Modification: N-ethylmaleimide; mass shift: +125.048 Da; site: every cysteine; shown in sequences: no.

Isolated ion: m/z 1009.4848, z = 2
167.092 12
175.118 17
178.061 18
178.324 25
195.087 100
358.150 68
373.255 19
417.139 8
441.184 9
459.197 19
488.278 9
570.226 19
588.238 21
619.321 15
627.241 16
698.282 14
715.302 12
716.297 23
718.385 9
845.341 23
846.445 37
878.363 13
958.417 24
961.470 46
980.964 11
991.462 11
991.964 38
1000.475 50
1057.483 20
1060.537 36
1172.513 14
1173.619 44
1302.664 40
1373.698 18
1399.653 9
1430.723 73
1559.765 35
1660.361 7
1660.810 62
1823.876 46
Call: GHYTEGAELVDQVMDVVR [firm, 99%]
Modifications: none | Chemical formula: C86H136N24O30S | Monoisotopic mass: 2016.9575 Da | Precursor error: -1.2 ppm | Explained intensity: 88% | Bond coverage: 16 of 17 | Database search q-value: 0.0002 | Residues the ladder does not order: none
Peak annotations: a2+ 167.092 | y1+ 175.118 | b2+ 195.087 | b3+ 358.150 | y3+ 373.255 | b4-H2O+ 441.184 | b4+ 459.197 | y4+ 488.278 | b5-H2O+ 570.226 | b5+ 588.238 | y5+ 619.321 | b6-H2O+ 627.241 | b7-H2O+ 698.282 | b7+ 716.297 | y6+ 718.385 | b8+ 845.341 | y7+ 846.445 | b9+ 958.417 | y8+ 961.470 | y17++ 980.964 | prec-H2O++ 1000.475 | b10+ 1057.483 | y9+ 1060.537 | b11+ 1172.513 | y10+ 1173.619 | y11+ 1302.664 | y12+ 1373.698 | b13+ 1399.653 | y13+ 1430.723 | y14+ 1559.765 | y15+ 1660.810 | y16+ 1823.876

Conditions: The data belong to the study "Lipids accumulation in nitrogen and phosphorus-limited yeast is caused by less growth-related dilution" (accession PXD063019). The study covers Yarrowia lipolytica and Rhodotorula toruloides. Sample details: strain: IFO0880; material: cells; method: label-free data-dependent acquisition, Orbitrap Fusion Lumos. Enzyme used for proteolysis: trypsin. Acquired with HCD fragmentation.